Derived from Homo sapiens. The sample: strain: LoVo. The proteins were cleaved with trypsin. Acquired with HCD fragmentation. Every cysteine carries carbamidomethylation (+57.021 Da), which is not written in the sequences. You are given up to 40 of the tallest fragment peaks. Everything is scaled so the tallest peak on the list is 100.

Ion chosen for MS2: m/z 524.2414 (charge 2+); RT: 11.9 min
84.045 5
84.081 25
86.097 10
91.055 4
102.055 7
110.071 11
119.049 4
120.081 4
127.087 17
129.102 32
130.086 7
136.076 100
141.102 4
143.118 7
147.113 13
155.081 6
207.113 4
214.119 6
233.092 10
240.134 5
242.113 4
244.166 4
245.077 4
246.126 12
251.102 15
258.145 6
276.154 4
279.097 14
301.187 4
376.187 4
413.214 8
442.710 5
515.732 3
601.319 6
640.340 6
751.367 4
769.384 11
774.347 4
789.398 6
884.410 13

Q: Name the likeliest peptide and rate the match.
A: {"YDENLHEK": 0.99}

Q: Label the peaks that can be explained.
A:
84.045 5 imm. E-H2O
84.081 25 imm. K-NH3
86.097 10 imm. L/I
91.055 4 ?
102.055 7 imm. E
110.071 11 imm. H
119.049 4 ?
120.081 4 ?
127.087 17 ?
129.102 32 y1-H2O
130.086 7 y1-NH3
136.076 100 imm. Y
141.102 4 ?
143.118 7 ?
147.113 13 y1
155.081 6 ?
207.113 4 ?
214.119 6 ?
233.092 10 ?
240.134 5 ?
242.113 4 ?
244.166 4 ?
245.077 4 internal-DE
246.126 12 ?
251.102 15 a2
258.145 6 y2-H2O
276.154 4 y2
279.097 14 b2
301.187 4 ?
376.187 4 y6-H2O 2+
413.214 8 y3
442.710 5 y7 2+
515.732 3 precursor-NH3 2+
601.319 6 ?
640.340 6 y5
751.367 4 y6-H2O
769.384 11 y6
774.347 4 ?
789.398 6 ?
884.410 13 y7

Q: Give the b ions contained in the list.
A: b2.

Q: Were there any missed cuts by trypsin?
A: No missed cleavages.

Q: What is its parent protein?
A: Intermembrane lipid transfer protein VPS13D (VPS13D, Q5THJ4), residues 3965 to 3972.